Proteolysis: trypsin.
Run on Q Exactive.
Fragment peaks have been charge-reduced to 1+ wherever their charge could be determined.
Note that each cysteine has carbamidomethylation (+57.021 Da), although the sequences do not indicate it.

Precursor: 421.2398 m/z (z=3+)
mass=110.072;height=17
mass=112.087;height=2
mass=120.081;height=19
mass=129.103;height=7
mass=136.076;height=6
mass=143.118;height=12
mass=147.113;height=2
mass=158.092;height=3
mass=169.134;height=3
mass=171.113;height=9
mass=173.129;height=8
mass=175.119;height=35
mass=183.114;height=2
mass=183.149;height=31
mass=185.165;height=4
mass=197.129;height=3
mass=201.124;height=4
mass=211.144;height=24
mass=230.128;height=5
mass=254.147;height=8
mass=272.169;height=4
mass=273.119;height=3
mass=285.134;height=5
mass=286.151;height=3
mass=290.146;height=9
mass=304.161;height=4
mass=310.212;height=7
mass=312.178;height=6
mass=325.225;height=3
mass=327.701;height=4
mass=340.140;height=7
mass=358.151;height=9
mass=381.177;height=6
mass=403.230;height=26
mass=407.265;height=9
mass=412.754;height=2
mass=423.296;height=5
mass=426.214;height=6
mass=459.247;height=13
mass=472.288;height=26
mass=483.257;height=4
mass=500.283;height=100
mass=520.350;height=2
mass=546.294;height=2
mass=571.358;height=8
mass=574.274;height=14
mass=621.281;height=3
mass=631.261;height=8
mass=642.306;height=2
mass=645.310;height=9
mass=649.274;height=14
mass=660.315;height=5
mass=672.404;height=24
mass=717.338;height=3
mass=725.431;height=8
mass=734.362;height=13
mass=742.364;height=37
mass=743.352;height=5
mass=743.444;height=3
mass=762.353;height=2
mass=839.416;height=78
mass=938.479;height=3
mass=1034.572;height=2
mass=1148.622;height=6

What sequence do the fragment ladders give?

A neutral mass of 1260.698 Da follows from the precursor at m/z 421.2398 with charge 3+.

y series, C-terminal end first, starting from the mass of water plus a proton (19.018):
y1 175.119: +156.101 = R
y2 312.178: +137.059 = H
y3 459.247: +147.069 = F
y4 574.274: +115.027 = D
y5 645.310: +71.036 = A
y6 742.364: +97.054 = P
y7 839.416: +97.052 = P
y8 938.479: +99.063 = V
y10 1148.622: +210.143 = perhaps L/I + P (order unknown)
Delta mass, final y ion to intact peptide (MH+): 113.08 = L/I

Series: b; read from: N-terminus; start: a proton (1.007):
b2 211.144: +210.137 = perhaps L/I + P (order unknown)
b4 423.296: +212.152 = perhaps L/I + V (order unknown)
b5 520.350: +97.054 = P

Across the two ladders, b 211.144 to the complement of y 1148.622: 97.05 = P
Across the two ladders, b 211.144 to the complement of y 938.479: 113.09 = L/I

Peptide matched to the spectrum: LPIVPPADFHR, computed mass 1260.698 Da. Telling L from I takes more than these masses.

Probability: 0.99
What each peak is: 839.42 y7 | 742.36 y6 | 175.12 y1 | 183.15 a2 | 211.14 b2 | 120.08 Imm-F | 110.07 Imm-H | 574.27 y4 | 459.25 y3 | 407.27 internal-PIVP | 645.31 y5 | 310.21 internal-PIV | 381.18 internal-PPAD | 312.18 y2 | 1148.62 y10 | 423.30 b4 | 285.13 internal-FH | 230.13 y3^2 | 938.48 y8 | 169.13 internal-VP-CO | 197.13 internal-VP | 158.09 y1-NH3 | 112.09 Imm-R-NH3 | 520.35 b5